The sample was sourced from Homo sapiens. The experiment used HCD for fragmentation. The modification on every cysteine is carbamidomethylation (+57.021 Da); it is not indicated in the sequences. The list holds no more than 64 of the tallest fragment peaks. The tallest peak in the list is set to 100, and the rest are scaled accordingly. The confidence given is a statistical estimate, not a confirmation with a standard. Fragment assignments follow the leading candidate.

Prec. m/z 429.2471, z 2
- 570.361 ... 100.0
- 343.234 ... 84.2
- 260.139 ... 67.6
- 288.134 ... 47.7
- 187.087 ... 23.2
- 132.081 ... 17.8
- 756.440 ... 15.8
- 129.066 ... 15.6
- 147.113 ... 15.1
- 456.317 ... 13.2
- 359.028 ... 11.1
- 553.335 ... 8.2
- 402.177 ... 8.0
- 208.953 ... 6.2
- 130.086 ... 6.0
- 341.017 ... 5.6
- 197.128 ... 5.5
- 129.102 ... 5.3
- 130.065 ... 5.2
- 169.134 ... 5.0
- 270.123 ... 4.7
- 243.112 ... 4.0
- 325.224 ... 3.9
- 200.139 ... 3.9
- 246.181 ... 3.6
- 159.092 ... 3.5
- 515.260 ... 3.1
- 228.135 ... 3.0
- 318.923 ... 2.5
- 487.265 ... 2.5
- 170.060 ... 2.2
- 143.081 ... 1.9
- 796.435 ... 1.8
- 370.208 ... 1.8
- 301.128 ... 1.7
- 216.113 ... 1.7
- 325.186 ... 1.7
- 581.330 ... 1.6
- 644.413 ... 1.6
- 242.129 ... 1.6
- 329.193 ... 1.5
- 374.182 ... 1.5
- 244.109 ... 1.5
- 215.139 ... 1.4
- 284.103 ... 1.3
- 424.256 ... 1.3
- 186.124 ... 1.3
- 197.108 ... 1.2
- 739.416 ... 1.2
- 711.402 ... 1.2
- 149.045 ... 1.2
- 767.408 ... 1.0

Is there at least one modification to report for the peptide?
No, none to report.

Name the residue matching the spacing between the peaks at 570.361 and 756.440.
Gap 186.079: tryptophan (W), residue mass 186.079.

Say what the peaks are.
y1 +K	147.113
y2 +V	246.181
y3 +P	343.234
y4 +I	456.317
y5 +N	570.361
y6 +W	756.440
b2 +TW	288.134
b3 +N	402.177
b4 +I	515.260
y1-H2O	129.102
y1-NH3	130.086
y3-H2O	325.224
y5-NH3	553.335
y6-NH3	739.416
y6-NH3 2+	370.208
b2-H2O	270.123
a2	260.139
a3	374.182
a4	487.265
int PV-CO	169.134
int PV	197.128
int NI-CO	200.139
int NI	228.135
int WN	301.128
int NIP	325.186
int NIPV	424.256
immonium W	159.092

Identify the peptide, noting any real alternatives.
TWNIPVK (confidence 99%)

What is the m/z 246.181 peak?
m/z 246.181 is assigned as y2, that is, the last 2 residues (VK), charge 1+.